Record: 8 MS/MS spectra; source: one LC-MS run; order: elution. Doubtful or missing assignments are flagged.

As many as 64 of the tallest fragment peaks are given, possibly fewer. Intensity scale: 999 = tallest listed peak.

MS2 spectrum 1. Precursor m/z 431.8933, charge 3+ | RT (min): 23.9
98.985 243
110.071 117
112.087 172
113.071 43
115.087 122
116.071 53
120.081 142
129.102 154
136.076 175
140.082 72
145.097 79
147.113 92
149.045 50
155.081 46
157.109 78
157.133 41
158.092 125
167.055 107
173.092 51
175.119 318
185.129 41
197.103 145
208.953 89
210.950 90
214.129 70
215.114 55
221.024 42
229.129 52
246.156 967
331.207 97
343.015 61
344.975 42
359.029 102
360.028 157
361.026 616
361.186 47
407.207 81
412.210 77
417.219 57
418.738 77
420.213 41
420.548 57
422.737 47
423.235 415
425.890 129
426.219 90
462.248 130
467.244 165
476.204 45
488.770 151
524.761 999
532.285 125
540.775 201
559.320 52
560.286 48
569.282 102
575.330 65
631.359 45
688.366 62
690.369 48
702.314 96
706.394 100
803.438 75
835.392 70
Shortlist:
* GRFTISRDN[+0.9840]AR | 99%
Elemental formula: C53H88N20O18 | Monoisotopic mass: 1292.6585 Da | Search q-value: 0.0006 | Order not fixed by the main ion series: G1-R2, F3-T4, S6-R7
Interpreted peaks: 175.119 (y_1), 246.156 (y_2), 361.186 (y_3), 476.204 (y_4), 540.775 (y_9++), 214.129 (b_2), 462.248 (b_4), 575.330 (b_5), 467.244 (b_8++), 524.761 (b_9++), 560.286 (b_10++), 157.109 (y_1-H2O), 158.092 (y_1-NH3), 229.129 (y_2-NH3), 702.314 (y_6-NH3), 197.103 (b_2-NH3), 425.890 (parent-H2O+++), 426.219 (parent-NH3+++), 112.087 (imm(R-NH3)), 120.081 (imm(F))

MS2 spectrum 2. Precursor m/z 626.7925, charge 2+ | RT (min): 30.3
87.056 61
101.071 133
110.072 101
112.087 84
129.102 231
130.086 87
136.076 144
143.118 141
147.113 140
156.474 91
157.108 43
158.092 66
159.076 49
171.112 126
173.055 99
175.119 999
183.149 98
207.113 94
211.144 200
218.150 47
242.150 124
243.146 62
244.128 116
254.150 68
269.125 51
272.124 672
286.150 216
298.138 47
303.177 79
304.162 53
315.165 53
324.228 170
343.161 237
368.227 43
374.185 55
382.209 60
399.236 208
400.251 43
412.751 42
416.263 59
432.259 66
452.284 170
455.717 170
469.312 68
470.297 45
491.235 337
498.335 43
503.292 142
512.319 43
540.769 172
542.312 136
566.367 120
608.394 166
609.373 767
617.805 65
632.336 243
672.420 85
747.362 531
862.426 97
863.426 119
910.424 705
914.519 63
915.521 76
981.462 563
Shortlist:
* GDVAYDEAKER | 99%
Elemental formula: C52H81N15O21 | Monoisotopic mass: 1251.5731 Da | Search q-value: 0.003 | Taxon: Homo sapiens | Termini: one end was not made by the enzyme | Order not fixed by the main ion series: G1-D2
Interpreted peaks: 175.119 (y_1), 304.162 (y_2), 432.259 (y_3), 503.292 (y_4), 632.336 (y_5), 747.362 (y_6), 374.185 (y_6++), 910.424 (y_7), 455.717 (y_7++), 981.462 (y_8), 491.235 (y_8++), 540.769 (y_9++), 173.055 (b_2), 272.124 (b_3), 343.161 (b_4), 157.108 (y_1-H2O), 158.092 (y_1-NH3), 286.150 (y_2-H2O), 244.128 (a_3), 315.165 (a_4), 143.118 (int(VA-CO)), 171.112 (int(VA)), 112.087 (imm(R-NH3)), 136.076 (imm(Y))

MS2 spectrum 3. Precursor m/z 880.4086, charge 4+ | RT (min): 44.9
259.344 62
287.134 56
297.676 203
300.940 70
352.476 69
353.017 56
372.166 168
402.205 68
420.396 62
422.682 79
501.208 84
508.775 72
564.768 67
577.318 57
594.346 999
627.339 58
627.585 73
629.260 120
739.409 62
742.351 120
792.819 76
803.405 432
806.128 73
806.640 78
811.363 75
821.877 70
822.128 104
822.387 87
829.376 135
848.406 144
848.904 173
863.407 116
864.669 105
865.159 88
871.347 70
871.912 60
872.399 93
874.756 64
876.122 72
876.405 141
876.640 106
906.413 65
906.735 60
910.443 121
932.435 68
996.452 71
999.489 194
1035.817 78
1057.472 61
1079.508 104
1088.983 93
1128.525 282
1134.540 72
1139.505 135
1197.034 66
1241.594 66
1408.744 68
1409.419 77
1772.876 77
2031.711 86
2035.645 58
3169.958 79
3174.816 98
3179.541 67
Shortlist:
* AYHEQLSVAEITNACFEPANQMVKC[+31.9898]DPRHGK | 20%
* AYHEQLSVAEITNACFEPANQM[+31.9898]VKCDPRHGK | 10%
* AYHEQLSVAEITNAC[+31.9898]FEPANQMVKCDPRHGK | 10%
Localization is not certain.
Interpreted peaks for the leading candidate: 594.346 (y_5), 297.676 (y_5++), 422.682 (y_7++), 996.452 (y_17++), 1088.983 (y_19++), 1139.505 (y_20++), 821.877 (y_29++++), 372.166 (b_3), 501.208 (b_4), 629.260 (b_5), 742.351 (b_6), 829.376 (b_7), 999.489 (b_9), 1128.525 (b_10), 564.768 (b_10++), 1241.594 (b_11), 577.318 (y_5-NH3), 811.363 (b_7-H2O), 910.443 (b_8-H2O), 287.134 (int(TNA)), 822.128 (y_29++++ 13C)

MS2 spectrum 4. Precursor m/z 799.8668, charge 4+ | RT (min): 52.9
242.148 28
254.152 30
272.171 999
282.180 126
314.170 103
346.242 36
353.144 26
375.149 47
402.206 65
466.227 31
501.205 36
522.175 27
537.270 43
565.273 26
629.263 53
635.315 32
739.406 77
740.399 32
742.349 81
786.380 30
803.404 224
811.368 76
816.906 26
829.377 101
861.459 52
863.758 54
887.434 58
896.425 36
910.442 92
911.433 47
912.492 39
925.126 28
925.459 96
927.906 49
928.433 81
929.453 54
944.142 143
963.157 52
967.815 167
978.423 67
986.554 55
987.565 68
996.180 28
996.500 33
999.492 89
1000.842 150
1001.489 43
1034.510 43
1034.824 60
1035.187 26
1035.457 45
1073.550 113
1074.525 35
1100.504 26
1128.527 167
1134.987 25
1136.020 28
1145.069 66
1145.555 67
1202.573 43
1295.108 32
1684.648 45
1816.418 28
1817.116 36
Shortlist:
* AYHEQLSVAEITNACFEPANQM[+31.9898]VKCDPR | 15%
* AYHEQLSVAEITNAC[+31.9898]FEPANQMVKCDPR | 10%
* AYHEQLSVAEITNACFEPANQMVKC[+31.9898]DPR | 10%
Localization is not certain.
Interpreted peaks for the leading candidate: 272.171 (y_2), 927.906 (y_16++), 978.423 (y_17++), 1134.987 (y_20++), 501.205 (b_4), 629.263 (b_5), 742.349 (b_6), 829.377 (b_7), 999.492 (b_9), 1128.527 (b_10), 811.368 (b_7-H2O), 910.442 (b_8-H2O), 911.433 (b_8-NH3), 314.170 (int(AEI))

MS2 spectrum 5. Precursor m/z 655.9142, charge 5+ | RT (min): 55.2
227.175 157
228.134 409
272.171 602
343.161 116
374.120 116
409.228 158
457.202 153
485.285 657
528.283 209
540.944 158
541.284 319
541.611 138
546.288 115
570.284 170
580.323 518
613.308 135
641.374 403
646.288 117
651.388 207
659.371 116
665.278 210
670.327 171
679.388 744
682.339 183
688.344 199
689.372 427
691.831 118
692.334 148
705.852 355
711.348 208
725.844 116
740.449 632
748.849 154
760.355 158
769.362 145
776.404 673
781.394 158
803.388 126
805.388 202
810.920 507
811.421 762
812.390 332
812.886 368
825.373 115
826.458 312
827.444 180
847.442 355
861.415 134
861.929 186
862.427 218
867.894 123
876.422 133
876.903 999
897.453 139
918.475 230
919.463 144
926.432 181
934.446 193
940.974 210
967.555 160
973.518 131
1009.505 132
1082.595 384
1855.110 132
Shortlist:
* YLDGLTAERTSQ[+0.9840]NSELNNMQDLVEDYKK | 20%
* YLDGLTAERTSQN[+0.9840]SELNNMQDLVEDYKK | 15%
Localization is not certain.
Interpreted peaks for the leading candidate: 682.339 (y_5), 781.394 (y_6), 1009.505 (y_8), 691.831 (y_11++), 748.849 (y_12++), 805.388 (y_13++), 725.844 (b_13++), 769.362 (b_14++), 861.415 (y_14-NH3++), 760.355 (b_14-H2O++), 825.373 (b_15-NH3++), 692.334 (y_11++ 13C)

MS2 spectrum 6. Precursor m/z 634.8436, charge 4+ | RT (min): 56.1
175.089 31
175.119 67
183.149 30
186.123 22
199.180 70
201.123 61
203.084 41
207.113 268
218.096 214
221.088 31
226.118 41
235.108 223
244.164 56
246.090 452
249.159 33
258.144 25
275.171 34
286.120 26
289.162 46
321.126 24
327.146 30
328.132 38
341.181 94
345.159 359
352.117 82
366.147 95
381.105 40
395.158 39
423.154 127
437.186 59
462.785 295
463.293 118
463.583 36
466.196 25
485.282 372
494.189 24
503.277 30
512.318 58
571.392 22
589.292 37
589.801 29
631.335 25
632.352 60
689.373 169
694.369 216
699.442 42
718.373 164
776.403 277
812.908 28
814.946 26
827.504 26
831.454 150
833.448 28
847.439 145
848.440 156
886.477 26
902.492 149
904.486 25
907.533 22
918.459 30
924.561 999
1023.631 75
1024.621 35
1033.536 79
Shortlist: no reliable match

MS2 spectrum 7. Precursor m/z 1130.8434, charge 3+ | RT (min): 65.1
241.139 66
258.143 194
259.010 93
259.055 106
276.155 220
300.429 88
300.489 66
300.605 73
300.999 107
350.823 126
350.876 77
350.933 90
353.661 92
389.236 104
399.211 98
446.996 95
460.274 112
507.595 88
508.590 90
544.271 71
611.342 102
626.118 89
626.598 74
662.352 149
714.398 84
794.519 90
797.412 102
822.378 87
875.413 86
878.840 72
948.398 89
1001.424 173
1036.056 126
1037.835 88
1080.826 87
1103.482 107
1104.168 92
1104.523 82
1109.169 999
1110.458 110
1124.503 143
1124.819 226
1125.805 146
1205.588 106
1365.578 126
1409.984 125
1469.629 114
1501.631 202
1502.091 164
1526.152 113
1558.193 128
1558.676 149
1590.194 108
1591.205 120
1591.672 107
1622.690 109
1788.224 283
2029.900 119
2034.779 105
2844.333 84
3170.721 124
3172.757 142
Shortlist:
* RAFVHWYVGEGM[+15.9949]EEGEFSEAREDMAALEK via the M+1 peak | 25%
* RAFVHWYVGEGM[+15.9949]EEGEFSEAR[+0.9840]EDMAALEK | 15%
Deamidation and a 13C precursor both add about 1 Da.
Interpreted peaks for the leading candidate: 276.155 (y_2), 389.236 (y_3), 460.274 (y_4), 662.352 (y_6), 611.342 (b_5), 797.412 (b_6), 399.211 (b_6++), 258.143 (y_2-H2O), 1109.169 (parent-CH4SO+++), 1124.503 (parent-H2O+++), 1124.819 (parent-NH3+++)

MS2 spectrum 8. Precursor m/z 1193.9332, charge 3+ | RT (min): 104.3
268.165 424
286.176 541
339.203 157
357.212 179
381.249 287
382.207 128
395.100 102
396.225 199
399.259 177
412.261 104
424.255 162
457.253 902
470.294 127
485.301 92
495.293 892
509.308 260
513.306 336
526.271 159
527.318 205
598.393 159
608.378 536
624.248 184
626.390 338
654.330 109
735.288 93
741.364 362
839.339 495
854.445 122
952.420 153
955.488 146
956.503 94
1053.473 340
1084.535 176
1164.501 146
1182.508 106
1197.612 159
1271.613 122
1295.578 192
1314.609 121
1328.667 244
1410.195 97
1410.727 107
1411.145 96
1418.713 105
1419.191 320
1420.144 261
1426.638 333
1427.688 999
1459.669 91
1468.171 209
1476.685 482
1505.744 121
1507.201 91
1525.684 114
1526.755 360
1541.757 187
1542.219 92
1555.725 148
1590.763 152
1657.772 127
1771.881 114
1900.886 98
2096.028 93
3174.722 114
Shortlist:
* AITIAGVPQSVTECVKQICLVMLETLSQS[+79.9663]PQGR | 90%
Elemental formula: C150H260N41O51PS3 | Monoisotopic mass: 3578.7912 Da | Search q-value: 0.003 | Taxon: Homo sapiens | Order not fixed by the main ion series: A1-T3, P8-L20, S27-Q28, P30-R33
Interpreted peaks: 457.253 (y_4), 624.248 (y_5), 839.339 (y_7), 952.420 (y_8), 1053.473 (y_9), 1182.508 (y_10), 1295.578 (y_11), 1426.638 (y_12), 1525.684 (y_13), 286.176 (b_3), 399.259 (b_4), 470.294 (b_5), 527.318 (b_6), 626.390 (b_7), 526.271 (y_5-H3PO4), 654.330 (y_6-H3PO4), 735.288 (y_6-NH3), 741.364 (y_7-H3PO4), 854.445 (y_8-H3PO4), 955.488 (y_9-H3PO4), 1084.535 (y_10-H3PO4), 1164.501 (y_10-H2O), 1197.612 (y_11-H3PO4), 1328.667 (y_12-H3PO4), 268.165 (b_3-H2O), 381.249 (b_4-H2O), 509.308 (b_6-H2O), 608.378 (b_7-H2O), 598.393 (a_7), 382.207 (int(GVPQ))

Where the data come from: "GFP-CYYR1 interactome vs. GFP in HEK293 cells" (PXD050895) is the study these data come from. The sample material stems from Homo sapiens. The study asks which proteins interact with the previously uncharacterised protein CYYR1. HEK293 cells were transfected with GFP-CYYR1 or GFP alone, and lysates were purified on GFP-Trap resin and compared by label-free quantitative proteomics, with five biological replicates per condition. Experimental condition: strain: HEK293; material: cell lysate; extract: GFP-Trap affinity pull-down. The protein sample was treated with trypsin for digestion. Fragment spectra were generated by HCD and measured on Q Exactive HF-X.